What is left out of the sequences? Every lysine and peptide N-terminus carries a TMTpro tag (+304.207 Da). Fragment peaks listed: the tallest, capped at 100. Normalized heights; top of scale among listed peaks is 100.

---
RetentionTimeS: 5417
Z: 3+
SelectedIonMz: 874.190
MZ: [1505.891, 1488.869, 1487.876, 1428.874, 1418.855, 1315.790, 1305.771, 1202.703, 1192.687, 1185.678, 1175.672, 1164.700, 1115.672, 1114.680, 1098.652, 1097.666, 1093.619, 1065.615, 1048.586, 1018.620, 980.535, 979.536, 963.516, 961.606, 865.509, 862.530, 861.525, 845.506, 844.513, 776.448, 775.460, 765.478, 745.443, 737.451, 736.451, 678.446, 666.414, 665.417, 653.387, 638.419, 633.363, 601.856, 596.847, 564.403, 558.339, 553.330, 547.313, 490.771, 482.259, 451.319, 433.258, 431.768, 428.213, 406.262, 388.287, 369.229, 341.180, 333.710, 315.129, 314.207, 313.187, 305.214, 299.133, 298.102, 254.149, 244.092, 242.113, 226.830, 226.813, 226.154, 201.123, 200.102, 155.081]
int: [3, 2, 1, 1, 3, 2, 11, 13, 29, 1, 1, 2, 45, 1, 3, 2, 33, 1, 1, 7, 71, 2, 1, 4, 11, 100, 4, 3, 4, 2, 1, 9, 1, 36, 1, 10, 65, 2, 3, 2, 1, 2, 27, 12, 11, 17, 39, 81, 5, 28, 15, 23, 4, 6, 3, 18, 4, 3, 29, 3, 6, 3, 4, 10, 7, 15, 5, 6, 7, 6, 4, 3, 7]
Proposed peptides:
#1 TFIAQDLVILSPGVPSNLK: firm
Formula: C109[13C]14H204N24[15N]4O33; Monoisotopic mass: 2619.5497 Da; Matched intensity: 74%; Cleavages seen: 18 of 18; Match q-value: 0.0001; Protein: UDP-N-acetylmuramoylalanine--D-glutamate ligase (murD, Q6MIF8); Position in protein: 70-88; Observed mass: 2619.548 Da
Fragment matches:
155.081  PG internal
200.102  AQ internal
201.123  LS internal
242.113  SPG internal
244.092  QD internal
254.149  PGV internal
299.133  PSN internal
305.214  whole tag
313.187  IAQ internal
314.207  ILS internal
315.129  AQD internal
341.180  SPGV internal
406.262  b_1
428.213  IAQD internal
431.768  y_5++
451.319  y_1
553.330  b_2
558.339  y_8++
564.403  y_2
601.856  y_9++
638.419  a_3
666.414  b_3
678.446  y_3
737.451  b_4
765.478  y_4
844.513  y_5-H2O
845.506  y_5-NH3
862.530  y_5
865.509  b_5
961.606  y_6
963.516  b_6-NH3
980.535  b_6
1018.620  y_7
1093.619  b_7
1097.666  y_8-H2O
1098.652  y_8-NH3
1115.672  y_8
1164.700  a_8
1175.672  b_8-NH3
1185.678  y_9-NH3
1192.687  b_8
1202.703  y_9
1305.771  b_9
1315.790  y_10
1418.855  b_10
1428.874  y_11
1487.876  b_11-H2O
1488.869  b_11-NH3
1505.891  b_11

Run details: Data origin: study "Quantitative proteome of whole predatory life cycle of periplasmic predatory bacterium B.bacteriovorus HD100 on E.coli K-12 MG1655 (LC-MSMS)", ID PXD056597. The sample was prepared from Bdellovibrio bacteriovorus HD100. Experimental condition: strain: HD100 and K-12 MG1655; material: cell pellet; genotype: wild type; medium: Ca/HEPES buffer. The digesting enzyme was trypsin. MS/MS acquired on Orbitrap Fusion Lumos.